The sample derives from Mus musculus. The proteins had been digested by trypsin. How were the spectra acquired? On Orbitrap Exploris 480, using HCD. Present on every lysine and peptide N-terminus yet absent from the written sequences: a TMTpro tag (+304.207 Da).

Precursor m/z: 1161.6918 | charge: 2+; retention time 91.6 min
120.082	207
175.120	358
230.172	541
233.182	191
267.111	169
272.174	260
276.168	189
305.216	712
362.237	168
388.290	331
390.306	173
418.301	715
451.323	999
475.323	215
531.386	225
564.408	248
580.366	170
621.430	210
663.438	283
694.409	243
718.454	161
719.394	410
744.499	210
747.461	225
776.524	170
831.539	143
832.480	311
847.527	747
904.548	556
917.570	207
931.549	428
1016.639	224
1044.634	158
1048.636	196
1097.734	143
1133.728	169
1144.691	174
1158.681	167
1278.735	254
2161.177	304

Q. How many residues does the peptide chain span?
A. Its length is 16 residues.

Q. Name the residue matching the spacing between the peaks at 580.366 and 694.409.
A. Difference 114.043, in line with asparagine (N) (residue mass 114.043).

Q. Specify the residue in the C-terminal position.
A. It is lysine (K).

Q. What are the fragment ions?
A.
451.32: y1
580.37: y2
694.41: y3
904.55: y5
1278.74: y9
418.30: b1
719.39: b4
832.48: b5
931.55: b6
1044.63: b7
1158.68: b9
390.31: a1
1016.64: a7
120.08: imm. F
305.22: tag ion

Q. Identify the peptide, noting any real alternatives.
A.
* IEGDLVLGGLFPINEK [98%]

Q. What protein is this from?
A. Metabotropic glutamate receptor 3 (Grm3, Q9QYS2), residues 35 to 50.

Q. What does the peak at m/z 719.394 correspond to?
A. m/z 719.394 represents b4, namely the first 4 residues (IEGD), charge 1+.

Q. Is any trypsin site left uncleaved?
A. No.